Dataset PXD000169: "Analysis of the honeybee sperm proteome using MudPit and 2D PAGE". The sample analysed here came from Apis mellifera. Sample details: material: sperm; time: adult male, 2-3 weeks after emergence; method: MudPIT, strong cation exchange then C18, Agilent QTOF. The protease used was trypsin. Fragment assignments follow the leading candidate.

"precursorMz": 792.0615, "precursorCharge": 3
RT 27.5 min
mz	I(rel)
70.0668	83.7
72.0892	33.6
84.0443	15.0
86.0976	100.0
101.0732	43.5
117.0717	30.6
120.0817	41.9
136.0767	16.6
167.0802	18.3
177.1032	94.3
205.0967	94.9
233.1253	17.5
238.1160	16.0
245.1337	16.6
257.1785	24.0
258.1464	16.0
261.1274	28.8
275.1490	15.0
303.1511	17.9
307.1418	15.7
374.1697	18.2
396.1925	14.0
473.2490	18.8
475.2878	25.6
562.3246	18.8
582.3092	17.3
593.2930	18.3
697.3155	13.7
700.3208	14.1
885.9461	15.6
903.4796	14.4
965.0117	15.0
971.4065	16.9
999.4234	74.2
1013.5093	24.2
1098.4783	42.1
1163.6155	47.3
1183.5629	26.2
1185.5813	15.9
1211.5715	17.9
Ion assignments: y4 at 475.2878, y5 at 562.3246, y8 at 903.4796, y10 at 1163.6155, y10^2 at 582.3092, y15^2 at 885.9461, y17^2 at 965.0117, y18^2 at 1013.5093, b2 at 205.0967, b10 at 999.4234, b11 at 1098.4783, b12 at 1211.5715, y2-NH3 at 258.1464, a2 at 177.1032, a12 at 1183.5629, internal-PY-CO at 233.1253, internal-PY at 261.1274, P immonium at 70.0668, Q-NH3 immonium at 84.0443, L/I immonium at 86.0976, Q immonium at 101.0732, F immonium at 120.0817, Y immonium at 136.0767
Likeliest peptide: GFGSPSAPFEVIPYNNLSSLQK with a sodium ion in place of a proton (+21.982 Da); the site is not settled
Chance of being right: 0.40
Alternatives: another sequence or form (prob. 0.60)